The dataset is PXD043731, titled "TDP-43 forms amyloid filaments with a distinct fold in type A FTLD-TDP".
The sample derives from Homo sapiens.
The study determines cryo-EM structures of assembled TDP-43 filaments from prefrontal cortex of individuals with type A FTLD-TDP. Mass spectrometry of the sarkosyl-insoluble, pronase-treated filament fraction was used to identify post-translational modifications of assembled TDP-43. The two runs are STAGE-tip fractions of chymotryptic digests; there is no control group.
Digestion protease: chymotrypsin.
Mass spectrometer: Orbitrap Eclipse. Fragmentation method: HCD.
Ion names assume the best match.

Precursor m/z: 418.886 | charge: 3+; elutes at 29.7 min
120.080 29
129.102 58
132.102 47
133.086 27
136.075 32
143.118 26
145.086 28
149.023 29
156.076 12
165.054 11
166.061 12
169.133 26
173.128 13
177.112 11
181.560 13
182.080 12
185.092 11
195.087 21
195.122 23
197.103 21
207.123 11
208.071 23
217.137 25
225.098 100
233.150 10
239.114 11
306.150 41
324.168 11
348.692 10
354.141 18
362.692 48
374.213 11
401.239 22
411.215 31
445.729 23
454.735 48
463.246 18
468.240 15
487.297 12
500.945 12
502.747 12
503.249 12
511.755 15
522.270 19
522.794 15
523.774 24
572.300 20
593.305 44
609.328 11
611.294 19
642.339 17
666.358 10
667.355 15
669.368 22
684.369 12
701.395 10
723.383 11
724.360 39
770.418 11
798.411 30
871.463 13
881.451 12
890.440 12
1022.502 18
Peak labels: y1 +L at 132.102, y2 +T at 233.150, b2 +SH at 225.098, b3 +E at 354.141, b5 +TR at 611.294, b5 2+ at 306.150, b6 +L at 724.360, b6 2+ at 362.692, b7 2+ +P at 411.215, b8 2+ +S at 454.735, b9 +N at 1022.502, b9 2+ at 511.755, b8-H2O at 890.440, b8-H2O 2+ at 445.729, b9-H2O 2+ at 502.747, b9-NH3 2+ at 503.249, a2 at 197.103
Top hit: SHETRLPSNTL
Confidence: 99%
Modifications: none
Bonds covered: 8 of 10
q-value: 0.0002
Observed mass: 1253.636 Da
Order not shown by the fragments: S1-H2, T4-R5